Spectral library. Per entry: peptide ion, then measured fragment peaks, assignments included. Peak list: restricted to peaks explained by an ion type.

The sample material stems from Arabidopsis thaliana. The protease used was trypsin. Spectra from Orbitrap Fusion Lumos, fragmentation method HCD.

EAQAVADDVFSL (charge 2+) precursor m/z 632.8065
120.080[100] = imm. F
132.101[11] = y1
201.122[16] = y2-H2O
219.133[40] = y2
242.150[6] = int. AVA
302.097[6] = int. ADD
311.134[18] = b3-H2O
329.144[10] = b3
382.171[14] = b4-H2O
400.181[11] = b4
481.238[10] = b5-H2O
499.249[10] = b5
899.412[10] = b9
Estimated probability: 99%

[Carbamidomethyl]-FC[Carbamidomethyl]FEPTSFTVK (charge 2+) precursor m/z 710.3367
129.102[7] = y1-H2O
130.086[4] = y1-NH3
133.043[6] = imm. C(cam)
147.113[9] = y1
171.113[4] = int. PT-CO
177.103[100] = a1
199.108[5] = int. PT
246.182[4] = y2
277.120[3] = int. FE
280.112[7] = int. C[Carbamidomethyl]F-CO
308.107[3] = int. C[Carbamidomethyl]F
337.134[17] = a2
347.230[8] = y3
365.129[20] = b2
437.151[6] = int. C[Carbamidomethyl]FE
494.299[5] = y4
512.199[4] = b3
534.258[5] = int. PTSFT
581.332[7] = y5
633.325[4] = int. PTSFTV
641.240[5] = b4
682.380[4] = y6
761.418[4] = y7-H2O
779.432[60] = y7
890.465[8] = y8-H2O
891.450[4] = y8-NH3
908.476[18] = y8
1037.529[4] = y9-H2O
1055.543[37] = y9
1215.572[16] = y10
Estimated probability: 85%

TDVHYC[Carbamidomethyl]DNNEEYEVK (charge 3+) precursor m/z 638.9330
189.087[23] = a2
217.082[43] = b2
228.171[12] = y2-H2O
237.135[28] = int. VH
244.093[9] = int. NE
246.182[100] = y2
265.119[14] = int. EY-CO
275.103[12] = int. EY-H2O
293.114[50] = int. EY
301.130[14] = int. HY
352.162[23] = int. DVH
357.214[37] = y3-H2O
375.225[31] = y3
400.199[15] = int. VHY
404.146[23] = int. EEY-H2O
422.156[27] = int. EEY
425.215[18] = a4
435.200[9] = b4-H2O
453.210[48] = b4
503.196[10] = b8²⁺
515.228[11] = int. DVHY
538.289[96] = y4
551.200[9] = int. EEYE
551.701[20] = b9-NH3²⁺
576.191[13] = int. HYC[Carbamidomethyl]D
616.272[35] = b5
649.322[30] = y5-H2O
667.332[94] = y5
748.310[12] = a6
776.306[25] = b6
778.361[27] = y6-H2O
796.375[53] = y6
891.334[45] = b7
893.385[19] = y7-NH3
910.422[25] = y7
1005.377[34] = b8
1102.391[11] = b9-NH3
1119.421[14] = b9
Estimated probability: 99%

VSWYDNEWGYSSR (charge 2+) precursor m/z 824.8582
136.076[36] = imm. Y
159.092[100] = imm. W
159.114[7] = a2
175.119[14] = y1
216.098[7] = int. NE-CO
226.082[13] = int. NE-H2O
244.093[8] = int. NE
246.124[15] = int. SW-CO
262.152[7] = y2
274.119[17] = int. SW
349.184[22] = y3
355.177[23] = b3-H2O
512.248[11] = y4
569.269[45] = y5
755.349[46] = y6
884.391[16] = y7
998.433[40] = y8
1113.461[59] = y9
1276.522[55] = y10
1462.611[8] = y11
Estimated probability: 99%